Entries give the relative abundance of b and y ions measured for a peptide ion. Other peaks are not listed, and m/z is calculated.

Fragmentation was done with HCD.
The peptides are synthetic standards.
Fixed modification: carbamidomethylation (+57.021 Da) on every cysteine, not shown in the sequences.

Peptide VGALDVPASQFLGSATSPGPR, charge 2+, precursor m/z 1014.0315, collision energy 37
157.0972 19 b2
175.1190 3 y1
228.1343 35 b3
272.1717 3 y2
329.1932 3 y3
341.2183 6 b4
426.2459 26 y4
456.2453 34 b5
513.2780 10 y5
555.3137 3 b6
614.3256 8 y6
685.3628 8 y7
736.8782 2 y15++
772.3948 8 y8
786.4125 1 y16++
829.4163 34 y9
942.5003 21 y10
1089.5687 18 y11
1217.6273 7 y12
1304.6593 12 y13
1375.6964 7 y14
1472.7493 100 y15
1571.8176 5 y16
1686.8446 4 y17

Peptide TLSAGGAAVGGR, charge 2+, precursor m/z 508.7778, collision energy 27
175.1190 1 y1
215.1390 35 b2
232.1404 1 y2
289.1619 7 y3
302.1711 9 b3
322.6774 1 y8++
358.1959 1 y9++
373.2082 1 b4
388.2303 5 y4
401.7119 5 y10++
430.2296 1 b5
458.2540 2 y11++
459.2674 10 y5
487.2511 1 b6
530.3045 5 y6
558.2882 1 b7
587.3260 13 y7
629.3253 1 b8
644.3475 44 y8
715.3846 23 y9
728.3937 1 b9
785.4152 1 b10
802.4166 100 y10
915.5007 1 y11

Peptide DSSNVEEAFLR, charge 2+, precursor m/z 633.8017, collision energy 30
175.1190 9 y1
203.0663 14 b2
288.2030 9 y2
290.0983 1 b3
404.1412 10 b4
435.2714 12 y3
503.2096 16 b5
506.3085 23 y4
635.3511 39 y5
764.3937 100 y6
863.4622 35 y7
977.5051 18 y8
1064.5371 12 y9

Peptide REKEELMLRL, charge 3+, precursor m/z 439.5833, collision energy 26
132.1019 22 y1
266.6674 5 y4++
272.1479 17 b4++
286.1510 12 b2
288.2030 10 y2
323.2094 3 y5++
336.6692 22 b5++
393.2112 26 b6++
401.2871 48 y3
414.2459 16 b3
458.7315 7 b7++
516.2995 3 y8++
532.3276 100 y4
543.2885 13 b4
645.4116 47 y5
672.3311 18 b5
774.4542 16 y6
785.4152 6 b6

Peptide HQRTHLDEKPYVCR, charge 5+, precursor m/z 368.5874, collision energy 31
175.1190 29 y1
211.6166 1 b3++
217.6126 2 y3++
220.7823 7 b5+++
262.1404 3 b4++
266.1248 7 b2
296.8193 20 b7+++
330.6699 67 b5++
335.1496 100 y2
339.8335 2 b8+++
347.6707 8 y5++
387.2119 9 b6++
411.7182 6 y6++
414.8828 6 b10+++
434.2180 58 y3
444.7254 39 b7++
469.2372 3 b11+++
473.2346 1 y11+++
476.2395 2 y7++
502.2600 2 b12+++
509.2467 15 b8++
523.2736 13 b4
533.7529 6 y8++
573.2941 11 b9++
590.2950 1 y9++
597.2814 24 y4
660.3325 6 b5
694.3341 75 y5
822.4291 2 y6
888.4435 5 b7
1017.4861 2 b8

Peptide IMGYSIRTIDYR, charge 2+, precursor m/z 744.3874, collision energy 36
175.1190 28 y1
245.1318 6 b2
302.1533 8 b3
338.1823 100 y2
622.3251 2 y10++
667.3409 6 y5
687.8453 2 y11++
922.4815 2 b8
1150.5925 58 b10

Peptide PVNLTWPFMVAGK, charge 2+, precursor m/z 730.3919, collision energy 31
147.1128 10 y1
197.1284 49 b2
204.1343 17 y2
275.1714 25 y3
311.1714 100 b3
374.2398 16 y4
424.2554 25 b4
468.2440 1 y8++
505.2803 11 y5
525.3031 15 b5
575.3099 1 y10++
652.3487 4 y6
711.3824 7 b6
749.4014 87 y7
935.4808 44 y8
955.5036 3 b8
1036.5284 39 y9
1086.5441 1 b9
1149.6125 12 y10
1185.6125 1 b10
1263.6554 34 y11
1362.7239 5 y12

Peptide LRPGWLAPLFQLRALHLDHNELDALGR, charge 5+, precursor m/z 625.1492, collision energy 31
173.1159 1 y3++
175.1190 4 y1
208.6344 1 y4++
232.1404 3 y2
266.1479 1 y5++
270.1924 7 b2
305.6766 10 b5++
322.6899 1 y6++
345.2245 4 y3
362.2187 23 b6++
367.2452 1 b3
397.7372 33 b7++
416.2616 19 y4
424.2667 3 b4
446.2636 2 b8++
463.9005 1 y12+++
502.8056 1 b9++
512.7621 12 y9++
531.2885 15 y5
570.2756 3 y10++
610.3460 38 b5
615.0026 1 y16+++
626.8177 5 y11++
644.3726 10 y6
657.6888 3 y17+++
706.7116 19 y18+++
723.4301 33 b6
744.4063 12 y19+++
745.7603 2 b19+++
751.8892 1 y13++
773.4152 5 y7
776.7572 100 y20+++
783.7745 1 b20+++
787.4077 1 y14++
794.4672 22 b7
800.4363 18 y21+++
826.7888 2 b21+++
838.1310 1 y22+++
864.4835 1 b22+++
865.4583 1 y15++
867.0223 1 b15++
887.4581 6 y8
902.8257 1 b23+++
922.0003 1 y16++
926.5048 1 b24+++
986.0296 1 y17++
1024.5171 4 y9
1059.5638 3 y18++
1116.1058 1 y19++
1139.5439 3 y10
1252.6281 1 y11

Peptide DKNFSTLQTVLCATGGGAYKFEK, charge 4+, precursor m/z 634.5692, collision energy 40
147.1128 100 y1
244.1292 21 b2
358.1721 9 b3
423.2238 21 y3
529.2693 19 y10++
551.3188 16 y4
644.8032 17 y12++
693.3203 15 b6
701.3452 18 y13++
714.3821 13 y5
806.4043 13 b7
842.4407 20 y7
899.4622 9 y8
911.4436 11 b18++
934.4629 9 b8
956.4836 32 y9
1057.5312 23 y10
1128.5684 20 y11
1288.5990 9 y12